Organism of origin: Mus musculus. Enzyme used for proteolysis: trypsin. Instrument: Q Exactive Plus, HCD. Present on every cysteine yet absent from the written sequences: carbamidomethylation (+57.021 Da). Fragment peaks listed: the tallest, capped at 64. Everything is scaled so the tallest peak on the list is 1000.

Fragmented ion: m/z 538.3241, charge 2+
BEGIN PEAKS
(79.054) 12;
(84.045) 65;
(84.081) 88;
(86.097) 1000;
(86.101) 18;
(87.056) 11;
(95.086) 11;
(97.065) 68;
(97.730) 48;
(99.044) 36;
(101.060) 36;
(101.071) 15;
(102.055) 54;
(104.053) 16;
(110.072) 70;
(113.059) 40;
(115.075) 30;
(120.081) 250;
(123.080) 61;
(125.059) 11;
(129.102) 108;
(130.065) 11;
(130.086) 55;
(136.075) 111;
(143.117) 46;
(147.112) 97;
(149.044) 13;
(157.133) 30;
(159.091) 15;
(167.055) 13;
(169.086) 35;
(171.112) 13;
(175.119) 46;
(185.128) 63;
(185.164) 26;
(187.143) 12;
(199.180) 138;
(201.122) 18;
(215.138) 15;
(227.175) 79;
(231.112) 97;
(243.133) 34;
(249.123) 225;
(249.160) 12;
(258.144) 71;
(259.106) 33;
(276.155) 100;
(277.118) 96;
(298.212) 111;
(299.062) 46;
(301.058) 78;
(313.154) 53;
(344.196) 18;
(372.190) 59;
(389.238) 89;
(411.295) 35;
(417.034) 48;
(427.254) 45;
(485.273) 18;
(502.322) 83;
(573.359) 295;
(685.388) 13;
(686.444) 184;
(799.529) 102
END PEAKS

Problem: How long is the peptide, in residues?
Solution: The peptide is 9 residues long.

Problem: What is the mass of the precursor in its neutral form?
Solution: 1074.634 Da, which is the difference m/z − 1.00728 multiplied by 2.

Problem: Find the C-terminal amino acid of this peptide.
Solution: Residue: lysine (K).

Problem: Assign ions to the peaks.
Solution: {"y1": 147.112, "y2": 276.155, "y3": 389.238, "y4": 502.322, "y5": 573.359, "y6": 686.444, "y7": 799.529, "b2": 277.118, "y1-18": 129.102, "y1-17": 130.086, "y2-18": 258.144, "b2-18": 259.106, "b3-18": 372.190, "b4-18": 485.273, "a1": 102.055, "a2": 249.123, "internal IA-28": 157.133, "internal IA": 185.128, "internal LI-28": 199.180, "internal LE-28": 215.138, "internal LI": 227.175, "internal LE": 243.133, "internal LIA": 298.212, "internal LIAL": 411.295, "internal ALLE": 427.254, "imm E-18": 84.045, "imm K-17": 84.081, "imm L/I": 86.097, "imm F": 120.081}

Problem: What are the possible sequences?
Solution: EFLIALLEK (0.99)

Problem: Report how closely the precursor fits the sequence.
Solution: The calculated m/z equals 538.3235; accordingly, the error equals +1.1 ppm.